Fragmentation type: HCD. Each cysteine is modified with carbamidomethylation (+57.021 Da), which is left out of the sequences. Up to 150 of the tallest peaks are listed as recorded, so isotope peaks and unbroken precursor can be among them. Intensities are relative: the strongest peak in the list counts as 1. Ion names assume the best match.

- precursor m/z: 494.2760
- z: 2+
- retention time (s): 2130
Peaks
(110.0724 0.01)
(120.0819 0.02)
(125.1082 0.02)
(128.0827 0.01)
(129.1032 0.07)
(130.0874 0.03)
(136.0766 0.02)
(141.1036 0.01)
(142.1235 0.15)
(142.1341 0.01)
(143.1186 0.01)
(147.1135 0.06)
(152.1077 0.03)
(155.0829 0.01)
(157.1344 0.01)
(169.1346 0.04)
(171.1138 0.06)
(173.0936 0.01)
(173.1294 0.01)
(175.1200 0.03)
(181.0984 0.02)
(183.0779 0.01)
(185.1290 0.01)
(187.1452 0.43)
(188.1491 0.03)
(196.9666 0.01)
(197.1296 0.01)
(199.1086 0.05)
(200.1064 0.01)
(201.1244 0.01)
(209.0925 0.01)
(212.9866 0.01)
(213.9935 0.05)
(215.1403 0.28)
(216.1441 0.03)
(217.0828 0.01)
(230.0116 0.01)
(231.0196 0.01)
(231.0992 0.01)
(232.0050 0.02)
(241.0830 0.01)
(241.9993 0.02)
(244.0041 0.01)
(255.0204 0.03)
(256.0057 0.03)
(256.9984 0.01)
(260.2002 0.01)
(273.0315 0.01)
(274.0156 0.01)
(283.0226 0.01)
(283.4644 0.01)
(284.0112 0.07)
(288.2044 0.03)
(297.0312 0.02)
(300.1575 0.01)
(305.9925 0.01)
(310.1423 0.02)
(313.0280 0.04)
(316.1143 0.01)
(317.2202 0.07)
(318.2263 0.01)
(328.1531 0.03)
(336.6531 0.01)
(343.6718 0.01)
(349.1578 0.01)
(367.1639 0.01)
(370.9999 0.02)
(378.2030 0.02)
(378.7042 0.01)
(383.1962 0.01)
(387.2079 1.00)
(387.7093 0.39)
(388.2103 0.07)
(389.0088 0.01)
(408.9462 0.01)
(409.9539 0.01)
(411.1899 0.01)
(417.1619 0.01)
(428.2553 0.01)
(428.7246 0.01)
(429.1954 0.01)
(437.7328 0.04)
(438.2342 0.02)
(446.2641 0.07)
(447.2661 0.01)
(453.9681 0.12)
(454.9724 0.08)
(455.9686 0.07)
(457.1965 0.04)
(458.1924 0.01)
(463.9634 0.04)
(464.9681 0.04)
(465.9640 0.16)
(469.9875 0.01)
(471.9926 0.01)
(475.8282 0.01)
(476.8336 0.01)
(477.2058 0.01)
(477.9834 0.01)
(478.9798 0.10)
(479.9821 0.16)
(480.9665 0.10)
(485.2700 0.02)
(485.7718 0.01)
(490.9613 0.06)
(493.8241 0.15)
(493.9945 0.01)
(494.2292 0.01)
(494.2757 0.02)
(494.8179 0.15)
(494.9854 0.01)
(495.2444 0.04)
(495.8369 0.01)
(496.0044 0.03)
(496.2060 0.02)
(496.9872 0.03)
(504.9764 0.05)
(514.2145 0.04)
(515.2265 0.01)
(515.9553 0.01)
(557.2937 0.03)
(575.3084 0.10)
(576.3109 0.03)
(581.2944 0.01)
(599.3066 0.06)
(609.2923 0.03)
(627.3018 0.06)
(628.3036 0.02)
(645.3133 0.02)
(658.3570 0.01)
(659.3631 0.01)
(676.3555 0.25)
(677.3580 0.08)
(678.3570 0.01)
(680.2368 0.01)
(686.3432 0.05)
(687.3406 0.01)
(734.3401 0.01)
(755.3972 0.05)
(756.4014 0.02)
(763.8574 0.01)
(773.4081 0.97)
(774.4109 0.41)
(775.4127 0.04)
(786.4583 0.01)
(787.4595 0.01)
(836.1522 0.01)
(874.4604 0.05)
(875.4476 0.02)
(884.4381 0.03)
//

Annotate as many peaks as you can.
y1 +K = 147.1135; y2 +L = 260.2002; y3 +G = 317.2202; y4 +E = 446.2641; y5 +E = 575.3084; y6 +T = 676.3555; y7 +P = 773.4081; y7++ = 387.2079; y8 +T = 874.4604; y8++ = 437.7328; b2 +IT = 215.1403; y1-H2O = 129.1032; y1-NH3 = 130.0874; y4-H2O = 428.2553; y5-H2O = 557.2937; y7-H2O = 755.3972; y7-H2O++ = 378.2030; y8-H2O++ = 428.7246; b2-H2O = 197.1296; a2 = 187.1452; precursor-H2O++ = 485.2700; precursor++ = 494.2757; int(GL-CO) = 143.1186; int(GL) = 171.1138; int(TP-H2O) = 181.0984; int(TP) = 199.1086; int(TE) = 231.0992; int(TPT) = 300.1575; int(PTE-H2O) = 310.1423; int(EEG) = 316.1143; int(PTE) = 328.1531; int(TEEG) = 417.1619; int(PTEE) = 457.1965; int(PTEEG) = 514.2145; int(PTEEGL) = 627.3018; a2 isotope = 188.1491; b2 isotope = 216.1441; y3 isotope = 318.2263; y7-H2O++ isotope = 378.7042; y7++ isotope = 387.7093; y7++ 2nd isotope = 388.2103; y8++ isotope = 438.2342; y4 isotope = 447.2661; precursor-H2O++ isotope = 485.7718; y5 isotope = 576.3109; int(PTEEGL) isotope = 628.3036; y6 isotope = 677.3580; y6 2nd isotope = 678.3570; y7-H2O isotope = 756.4014; y7 isotope = 774.4109; y7 2nd isotope = 775.4127

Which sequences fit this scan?
ITPTEEGLK
Est. probability: 99%

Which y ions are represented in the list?
y1, y2, y3, y4, y5, y6, y7 and y8.

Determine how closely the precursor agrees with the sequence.
The computed m/z is 494.2715; the error is therefore +9.1 ppm.